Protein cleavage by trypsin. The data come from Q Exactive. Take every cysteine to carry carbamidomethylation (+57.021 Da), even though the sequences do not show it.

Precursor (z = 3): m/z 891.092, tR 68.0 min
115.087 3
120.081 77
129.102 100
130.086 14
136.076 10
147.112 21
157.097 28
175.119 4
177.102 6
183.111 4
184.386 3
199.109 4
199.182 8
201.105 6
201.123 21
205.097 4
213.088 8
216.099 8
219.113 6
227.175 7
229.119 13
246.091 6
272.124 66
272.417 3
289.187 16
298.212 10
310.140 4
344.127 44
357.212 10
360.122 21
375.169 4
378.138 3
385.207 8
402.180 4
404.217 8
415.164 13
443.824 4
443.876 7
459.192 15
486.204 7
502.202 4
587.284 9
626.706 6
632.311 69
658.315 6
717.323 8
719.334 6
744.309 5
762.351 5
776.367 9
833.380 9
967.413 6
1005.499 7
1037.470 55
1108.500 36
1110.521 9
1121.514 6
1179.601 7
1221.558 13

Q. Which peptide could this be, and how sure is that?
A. GVDLMNSFKPDM[+15.9949]VIAFGGGSPMDAAK
Match confidence: probable

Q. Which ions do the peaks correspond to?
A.
Imm-F 120.081
a2 129.102
y1-NH3 130.086
y1 147.112
b2 157.097
FG-CO internal 177.102
y2-NH3 201.123
FG internal 205.097
PD internal 213.088
AF internal 219.113
DL internal 229.119
MN internal 246.091
b3 272.124
y3 289.187
PMD internal 344.127
a4 357.212
PDM[+15.9949] internal 360.122
b4 385.207
y4 404.217
PMDA internal 415.164
PDM[+15.9949]V internal 459.192
PMDAA internal 486.204
y6 632.311
b7 717.323
y7 719.334
y8 776.367
y9 833.380
y11 1037.470
y12 1108.500

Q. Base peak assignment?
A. Assignment for m/z 129.102: a2, i.e. the first 2 residues (GV), charge 1+, minus CO.